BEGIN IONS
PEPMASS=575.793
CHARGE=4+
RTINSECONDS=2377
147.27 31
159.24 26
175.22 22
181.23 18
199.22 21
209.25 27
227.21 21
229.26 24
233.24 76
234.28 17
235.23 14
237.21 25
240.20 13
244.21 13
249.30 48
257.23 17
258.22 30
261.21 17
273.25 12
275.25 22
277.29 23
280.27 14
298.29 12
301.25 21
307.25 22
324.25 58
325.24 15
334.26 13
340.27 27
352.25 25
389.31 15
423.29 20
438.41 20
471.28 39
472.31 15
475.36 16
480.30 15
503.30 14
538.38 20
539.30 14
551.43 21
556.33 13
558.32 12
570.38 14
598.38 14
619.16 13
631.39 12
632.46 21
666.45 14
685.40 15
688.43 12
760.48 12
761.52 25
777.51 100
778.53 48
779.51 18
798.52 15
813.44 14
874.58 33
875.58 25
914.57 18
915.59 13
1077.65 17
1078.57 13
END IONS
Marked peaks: {"147.27": "y1+", "275.25": "y2+", "438.41": "y3+", "551.43": "y4+", "777.51": "y6+", "389.31": "y6++", "914.57": "y7+", "1077.65": "y8+", "261.21": "b2+", "798.52": "b6+", "257.23": "y2-H2O+", "258.22": "y2-NH3+", "760.48": "y6-NH3+", "233.24": "a2+", "159.24": "Imm-W", "778.53": "y6+ iso1", "915.59": "y7+ iso1", "1078.57": "y8+ iso1"}
Likeliest peptide: LFWHVDQPTVYHPELYQK (firm)
Modifications: none; Matched intensity: 36%; Cleavages seen: 9 of 17; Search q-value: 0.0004; From protein: Hexamerin 70b (Hex70b, Q6J4Q1); Residues: 41-58; Measured neutral mass: 2299.143 Da; Cleavage: one end was not made by the enzyme; Residues the ladder does not order: L1-F2, W3-D6, Q7-V10, P13-E14

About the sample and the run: The specimen is from Apis mellifera. Protease for the digest: trypsin. Data were collected with HCD fragmentation on Orbitrap Exploris 240. Fragment masses are of low resolution, good to about 0.5 m/z.